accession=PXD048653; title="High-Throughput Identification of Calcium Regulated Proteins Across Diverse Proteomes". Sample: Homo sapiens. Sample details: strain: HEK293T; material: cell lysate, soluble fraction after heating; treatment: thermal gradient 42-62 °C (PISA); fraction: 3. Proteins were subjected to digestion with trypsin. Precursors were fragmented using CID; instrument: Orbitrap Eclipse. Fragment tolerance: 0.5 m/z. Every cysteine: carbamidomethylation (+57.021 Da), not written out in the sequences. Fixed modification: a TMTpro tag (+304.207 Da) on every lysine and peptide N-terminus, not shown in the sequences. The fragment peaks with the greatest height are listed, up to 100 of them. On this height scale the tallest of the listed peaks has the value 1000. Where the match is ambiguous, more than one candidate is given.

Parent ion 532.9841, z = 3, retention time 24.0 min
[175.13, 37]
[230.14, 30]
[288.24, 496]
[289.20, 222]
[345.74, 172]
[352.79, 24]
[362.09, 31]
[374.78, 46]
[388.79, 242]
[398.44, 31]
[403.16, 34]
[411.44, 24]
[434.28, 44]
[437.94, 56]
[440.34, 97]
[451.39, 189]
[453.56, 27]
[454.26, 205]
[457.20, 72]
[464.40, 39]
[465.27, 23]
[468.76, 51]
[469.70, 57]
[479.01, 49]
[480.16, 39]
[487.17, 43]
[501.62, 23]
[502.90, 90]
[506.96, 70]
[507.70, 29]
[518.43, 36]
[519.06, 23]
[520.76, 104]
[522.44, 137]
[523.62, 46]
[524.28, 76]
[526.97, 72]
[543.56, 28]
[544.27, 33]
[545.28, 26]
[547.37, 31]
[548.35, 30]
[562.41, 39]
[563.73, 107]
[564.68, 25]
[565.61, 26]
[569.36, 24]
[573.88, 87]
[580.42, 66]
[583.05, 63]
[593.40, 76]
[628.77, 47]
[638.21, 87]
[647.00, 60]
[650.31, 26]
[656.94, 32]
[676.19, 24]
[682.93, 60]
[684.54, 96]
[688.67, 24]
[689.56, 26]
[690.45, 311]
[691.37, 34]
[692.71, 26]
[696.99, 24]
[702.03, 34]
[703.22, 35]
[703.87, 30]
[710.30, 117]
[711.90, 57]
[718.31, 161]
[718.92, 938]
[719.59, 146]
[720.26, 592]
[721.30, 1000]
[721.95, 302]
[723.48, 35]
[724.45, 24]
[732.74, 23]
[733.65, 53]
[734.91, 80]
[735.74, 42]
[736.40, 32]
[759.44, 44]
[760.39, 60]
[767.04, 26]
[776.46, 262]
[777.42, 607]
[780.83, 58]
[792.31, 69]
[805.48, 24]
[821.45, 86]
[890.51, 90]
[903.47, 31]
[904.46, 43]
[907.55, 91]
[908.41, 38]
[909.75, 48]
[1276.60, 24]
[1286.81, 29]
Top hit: RVSEMPAAK, 99%
PTMs: only the fixed ones
Chemical formula: C57[13C]14H123N15[15N]4O19S
Theoretical neutral mass: 1595.9314 Da
Precursor error: -0.6 ppm
Intensity explained: 22%
Backbone bonds with an ion: 5 of 8
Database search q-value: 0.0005
Protein's organism: Homo sapiens
Observed mass: 1595.930 Da
Order not fixed by the main ion series: R1-E4
Peaks accounted for: 345.74: y4++, 388.79: b4++, 411.44: y5++, 451.39: y1, 454.26: b5++, 502.90: b6++, 522.44: y2, 523.62: y2 13C, 573.88: b8++, 593.40: y3, 690.45: y4, 691.37: y4 13C, 776.46: b4, 821.45: y5, 890.51: b5-NH3, 907.55: b5, 908.41: b5 13C